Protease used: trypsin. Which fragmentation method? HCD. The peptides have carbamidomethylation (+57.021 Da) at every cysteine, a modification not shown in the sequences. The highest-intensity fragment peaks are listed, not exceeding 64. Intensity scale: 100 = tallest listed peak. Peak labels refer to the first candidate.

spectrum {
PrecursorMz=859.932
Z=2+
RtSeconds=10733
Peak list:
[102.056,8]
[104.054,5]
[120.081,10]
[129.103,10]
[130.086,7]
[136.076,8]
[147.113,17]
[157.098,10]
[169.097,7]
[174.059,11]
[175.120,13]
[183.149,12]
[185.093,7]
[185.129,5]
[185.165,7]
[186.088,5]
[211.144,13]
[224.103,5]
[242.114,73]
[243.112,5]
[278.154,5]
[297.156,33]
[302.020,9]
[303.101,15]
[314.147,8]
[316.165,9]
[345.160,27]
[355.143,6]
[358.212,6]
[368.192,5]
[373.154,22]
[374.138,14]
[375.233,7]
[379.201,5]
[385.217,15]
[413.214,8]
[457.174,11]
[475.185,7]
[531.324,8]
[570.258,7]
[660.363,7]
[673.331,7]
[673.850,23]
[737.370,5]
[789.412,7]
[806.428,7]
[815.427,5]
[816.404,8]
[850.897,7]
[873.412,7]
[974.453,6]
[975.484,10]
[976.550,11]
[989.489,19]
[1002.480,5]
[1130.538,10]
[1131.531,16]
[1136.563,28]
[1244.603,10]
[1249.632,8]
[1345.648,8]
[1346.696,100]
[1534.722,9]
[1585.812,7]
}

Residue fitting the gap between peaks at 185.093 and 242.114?
The gap equals 57.021 and corresponds to glycine (G), which has a residue mass of 57.021.

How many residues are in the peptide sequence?
Its length is 16 residues.

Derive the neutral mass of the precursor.
In daltons, 1717.849, from (m/z − 1.00728) × 2.

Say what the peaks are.
1346.696 = y12; 242.114 = b3; 1136.563 = y10; 345.160 = a4; 673.850 = y12²⁺; 373.154 = b4; 989.489 = y9; 211.144 = int. PL; 175.120 = y1; 183.149 = int. PL-CO; 120.081 = imm. F; 157.098 = a2; 1249.632 = y11; 816.404 = y15²⁺; 531.324 = y5; 102.056 = imm. E; 660.363 = y6; 375.233 = y3; 789.412 = y7; 185.093 = b2; 358.212 = y3-NH3; 355.143 = b4-H2O; 104.054 = imm. M; 224.103 = b3-H2O

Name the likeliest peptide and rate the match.
SPGMPLFEAEEGVLSR
Estimated confidence: fairly confident
Other candidates: -